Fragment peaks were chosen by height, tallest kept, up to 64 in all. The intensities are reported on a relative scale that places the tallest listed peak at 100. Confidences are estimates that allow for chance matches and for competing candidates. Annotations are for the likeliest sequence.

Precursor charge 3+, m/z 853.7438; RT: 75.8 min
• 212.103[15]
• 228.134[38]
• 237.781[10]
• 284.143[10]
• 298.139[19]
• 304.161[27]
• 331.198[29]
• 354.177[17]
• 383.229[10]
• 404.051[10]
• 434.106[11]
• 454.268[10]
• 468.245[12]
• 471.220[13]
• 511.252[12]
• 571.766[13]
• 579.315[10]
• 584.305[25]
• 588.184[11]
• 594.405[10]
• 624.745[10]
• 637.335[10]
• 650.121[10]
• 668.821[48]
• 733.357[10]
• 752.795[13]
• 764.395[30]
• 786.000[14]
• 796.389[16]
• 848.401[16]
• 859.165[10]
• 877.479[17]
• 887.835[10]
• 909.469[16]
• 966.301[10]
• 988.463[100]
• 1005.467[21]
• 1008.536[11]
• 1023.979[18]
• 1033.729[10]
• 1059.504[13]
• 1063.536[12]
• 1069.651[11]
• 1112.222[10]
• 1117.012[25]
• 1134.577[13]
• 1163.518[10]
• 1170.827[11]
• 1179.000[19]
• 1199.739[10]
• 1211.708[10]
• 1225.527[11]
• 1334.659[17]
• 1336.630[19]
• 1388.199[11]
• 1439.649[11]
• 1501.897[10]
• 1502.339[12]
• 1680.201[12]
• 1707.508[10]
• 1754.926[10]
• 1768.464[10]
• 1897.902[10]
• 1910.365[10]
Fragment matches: y2+ 304.16; y9+ 1005.47; y10++ 571.77; y12+ 1336.63; y12++ 668.82; y19++ 988.46; y20++ 1023.98; y21++ 1059.50; y22++ 1117.01; b2+ 228.13; b6+ 584.31; internal PAE 298.14; internal PAEAAA 511.25
Matches:
#1 LNVDAAPAEAAAEPPHPSGMTLDER (confidence 0.90)
Chemical formula: C108H171N31O39S
Calculated mass: 2558.2071 Da
Matched intensity: 37%
Backbone bonds with an ion: 9 of 24
Protein: tyrosine--tRNA ligase (CHLRE_03g145727v5, A0A2K3DVA7)
Protein's organism: Chlamydomonas reinhardtii
Residues the ladder does not order: L1-N2, P7-E13, P17-D23, E24-R25

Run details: organism=Chlamydomonas reinhardtii. Recorded for this sample: material: soluble secretome of mating gametes; extract: SDS-PAGE gel slice, tryptic digest. The digest was prepared with trypsin. Measured on Orbitrap Fusion.